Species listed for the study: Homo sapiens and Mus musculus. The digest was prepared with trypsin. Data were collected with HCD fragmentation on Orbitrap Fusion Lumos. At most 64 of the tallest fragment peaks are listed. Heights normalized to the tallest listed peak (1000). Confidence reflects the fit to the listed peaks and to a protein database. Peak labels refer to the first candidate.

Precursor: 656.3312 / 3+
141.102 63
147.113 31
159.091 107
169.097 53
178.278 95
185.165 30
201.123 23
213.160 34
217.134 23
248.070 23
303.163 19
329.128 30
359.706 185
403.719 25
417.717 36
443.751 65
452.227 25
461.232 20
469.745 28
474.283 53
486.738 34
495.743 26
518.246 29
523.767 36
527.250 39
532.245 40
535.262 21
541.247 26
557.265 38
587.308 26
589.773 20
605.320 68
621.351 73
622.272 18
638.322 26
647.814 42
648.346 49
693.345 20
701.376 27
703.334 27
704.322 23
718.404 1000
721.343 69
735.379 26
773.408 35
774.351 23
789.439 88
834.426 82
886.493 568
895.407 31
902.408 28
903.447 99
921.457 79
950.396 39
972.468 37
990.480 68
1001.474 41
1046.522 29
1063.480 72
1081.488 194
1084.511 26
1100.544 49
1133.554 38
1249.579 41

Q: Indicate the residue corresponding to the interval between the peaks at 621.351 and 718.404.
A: The gap is 97.053, which matches proline (P), residue mass 97.053.

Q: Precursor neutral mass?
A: 1965.972 Da, found by subtracting 1.00728 from the m/z and multiplying the difference by 3.

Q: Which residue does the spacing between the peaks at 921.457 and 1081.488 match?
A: The observed gap, 160.031, agrees with the residue mass of cysteine (C) with carbamidomethylation, 160.031.

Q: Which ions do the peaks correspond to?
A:
474.283  y3 +WRI
621.351  y4 +F
718.404  y5 +P
359.706  y5 2+
789.439  y6 +A
886.493  y7 +P
443.751  y7 2+
1046.522  y8 +C[+57.0215]
523.767  y8 2+
1133.554  y9 +S
622.272  b5
721.343  b6 +V
834.426  b7 +L
417.717  b7 2+
921.457  b8 +S
461.232  b8 2+
1081.488  b9 +C[+57.0215]
541.247  b9 2+
589.773  b10 2+ +P
1249.579  b11 +A
701.376  y5-NH3
703.334  b6-H2O
903.447  b8-H2O
452.227  b8-H2O 2+
1063.480  b9-H2O
532.245  b9-H2O 2+
693.345  a6
141.102  int(PA-CO)
169.097  int(PA)
201.123  int(LS)
248.070  int(SC[+57.0215])
329.128  int(C[+57.0215]PA)
535.262  int(PNHSV)
587.308  int(PFWR)
648.346  int(PNHSVL)
159.091  imm. W

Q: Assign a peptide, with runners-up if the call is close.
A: WPNHSVLSC[+57.0215]PAPFWRI
Est. probability: 99%
Also possible: none
Likely interfering peptide: VLVVQSFDMFK, 2+, precursor 656.85. Ions: y1 147.113, b2 213.160, y6 774.351, y7 902.408, y8 1001.474, y9 1100.544